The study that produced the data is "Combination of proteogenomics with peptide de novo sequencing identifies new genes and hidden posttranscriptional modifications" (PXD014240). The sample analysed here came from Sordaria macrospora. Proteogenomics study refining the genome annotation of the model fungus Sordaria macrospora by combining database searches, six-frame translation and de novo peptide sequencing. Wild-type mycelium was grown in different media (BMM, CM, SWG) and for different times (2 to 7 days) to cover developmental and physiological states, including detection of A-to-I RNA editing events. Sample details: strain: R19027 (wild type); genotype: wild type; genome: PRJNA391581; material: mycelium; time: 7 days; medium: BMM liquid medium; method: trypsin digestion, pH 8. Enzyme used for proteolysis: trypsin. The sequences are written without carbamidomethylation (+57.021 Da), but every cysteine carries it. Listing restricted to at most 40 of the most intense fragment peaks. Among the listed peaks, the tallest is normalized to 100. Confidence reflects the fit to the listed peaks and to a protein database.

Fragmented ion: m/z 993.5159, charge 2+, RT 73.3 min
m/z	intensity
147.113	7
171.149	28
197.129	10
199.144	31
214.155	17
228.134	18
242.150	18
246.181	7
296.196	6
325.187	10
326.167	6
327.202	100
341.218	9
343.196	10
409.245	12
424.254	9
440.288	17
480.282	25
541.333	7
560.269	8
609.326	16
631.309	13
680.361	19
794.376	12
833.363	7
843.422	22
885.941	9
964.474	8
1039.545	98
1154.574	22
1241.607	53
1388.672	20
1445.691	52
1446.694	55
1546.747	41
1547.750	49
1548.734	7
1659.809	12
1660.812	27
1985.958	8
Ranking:
- VVQLTGFSDPVYAEAYVK, secure
Calculated monoisotopic mass: 1985.0146 Da
Share of listed intensity explained: 88%
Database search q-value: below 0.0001
Protein: Coatomer subunit beta (SMACR_07343, A0A8S8ZH61)
Location: 724-741
Species: Sordaria macrospora
Precursor neutral mass: 1985.017 Da
Residues whose order the peaks leave open: P10-V11
Fragment assignments:
b3 327.202
y9 1039.545
y13 iso1 1446.694
y11 1241.607
y13 1445.691
y14 iso1 1547.750
y14 1546.747
b2 199.144
a2 171.149
y4 480.282
y10 1154.574
y7 843.422
y12 1388.672
y6 680.361
int(QL) 242.150
int(VQ) 228.134
b4 440.288
int(QL-CO) 214.155
y5 609.326
int(PVYAEA) 631.309
y3 409.245
int(PV) 197.129
int(QLT) 343.196
int(QLT-H2O) 325.187
int(VQL) 341.218
int(PVYAE) 560.269
y1 147.113
b5 541.333
y2 246.181